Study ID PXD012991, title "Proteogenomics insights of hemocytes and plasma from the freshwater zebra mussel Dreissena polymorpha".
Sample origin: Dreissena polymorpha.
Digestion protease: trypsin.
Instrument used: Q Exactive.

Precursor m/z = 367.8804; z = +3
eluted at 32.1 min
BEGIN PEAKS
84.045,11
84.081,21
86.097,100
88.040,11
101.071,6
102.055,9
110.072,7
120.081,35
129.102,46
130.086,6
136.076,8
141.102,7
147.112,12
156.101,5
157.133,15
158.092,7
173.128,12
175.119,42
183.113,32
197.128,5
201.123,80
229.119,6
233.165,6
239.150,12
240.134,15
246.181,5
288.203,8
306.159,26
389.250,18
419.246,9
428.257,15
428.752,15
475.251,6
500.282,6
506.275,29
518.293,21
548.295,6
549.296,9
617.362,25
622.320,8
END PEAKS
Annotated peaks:
175.119 y1 +R
288.203 y2 +I
389.250 y3 +T
518.293 y4 +E
617.362 y5 +V
229.119 b2 +DL
158.092 y1-NH3
500.282 y4-H2O
428.257 y7-H2O(2+)
428.752 y7-NH3(2+)
88.040 a1
201.123 a2
84.045 imm E-H2O
84.081 imm K-NH3
86.097 imm L/I
101.071 imm Q
102.055 imm E
Candidate: DLQKVETIR 0.99
Modified residues: none | Formula: C47H84N14O16 | Precursor error: +0.4 ppm | Matched intensity: 55% | Bonds covered: 6 of 8 | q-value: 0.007 | Neutral mass: 1100.619 Da | Order taken from the database: D1-L2, Q3-K4